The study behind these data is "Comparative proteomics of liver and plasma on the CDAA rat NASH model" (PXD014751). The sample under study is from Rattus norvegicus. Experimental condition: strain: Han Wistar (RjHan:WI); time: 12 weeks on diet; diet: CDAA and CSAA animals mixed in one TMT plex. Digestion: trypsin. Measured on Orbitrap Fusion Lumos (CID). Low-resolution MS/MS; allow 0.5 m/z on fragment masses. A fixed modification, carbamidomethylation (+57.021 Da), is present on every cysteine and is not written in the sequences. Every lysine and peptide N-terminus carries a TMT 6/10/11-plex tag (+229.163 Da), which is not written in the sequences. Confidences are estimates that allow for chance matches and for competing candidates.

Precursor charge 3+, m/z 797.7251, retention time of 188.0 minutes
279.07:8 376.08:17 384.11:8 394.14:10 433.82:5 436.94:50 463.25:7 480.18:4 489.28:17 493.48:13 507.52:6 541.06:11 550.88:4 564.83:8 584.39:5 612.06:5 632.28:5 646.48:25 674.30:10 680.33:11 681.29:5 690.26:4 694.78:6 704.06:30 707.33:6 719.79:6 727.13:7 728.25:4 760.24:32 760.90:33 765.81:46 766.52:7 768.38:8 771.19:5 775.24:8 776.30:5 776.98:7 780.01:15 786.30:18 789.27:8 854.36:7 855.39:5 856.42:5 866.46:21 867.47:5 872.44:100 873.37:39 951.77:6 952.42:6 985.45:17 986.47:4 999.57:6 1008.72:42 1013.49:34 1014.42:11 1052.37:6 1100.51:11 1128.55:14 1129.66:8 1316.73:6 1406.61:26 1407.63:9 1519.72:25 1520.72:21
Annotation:
y3+ 376.08
y8++ 436.94
b2+ 480.18
y4+ 489.28
y9++ 493.48
y10++ 550.88
b8++ 564.83
y11++ 632.28
b9++ 646.48
y6+ 674.30
b4+ 680.33
b4+ M+1 681.29
b10-H2O++ 694.78
b10++ 704.06
b11++ 760.24
y7+ 775.24
y7+ M+1 776.30
y8-H2O+ 854.36
y15++ 856.42
b6+ 866.46
b6+ M+1 867.47
y8+ 872.44
y8+ M+1 873.37
y9+ 985.45
y9+ M+1 986.47
b16-H2O++ 999.57
b16++ 1008.72
b7+ 1013.49
b7+ M+1 1014.42
y10+ 1100.51
b8+ 1128.55
b8+ M+1 1129.66
b10+ 1406.61
b10+ M+1 1407.63
b11+ 1519.72
b11+ M+1 1520.72
Top hit: SYTVDAFDYDLPTGQISNR (0.99)
Mods: only the fixed ones
Formula: C103[13C]4H160N25[15N]O36
Explained intensity: 71%
Organism: Rattus norvegicus
Specificity: one end was not made by the enzyme
Order taken from the database: S1-Y2, T3-V4, D5-A6, G14-Q15, S17-R19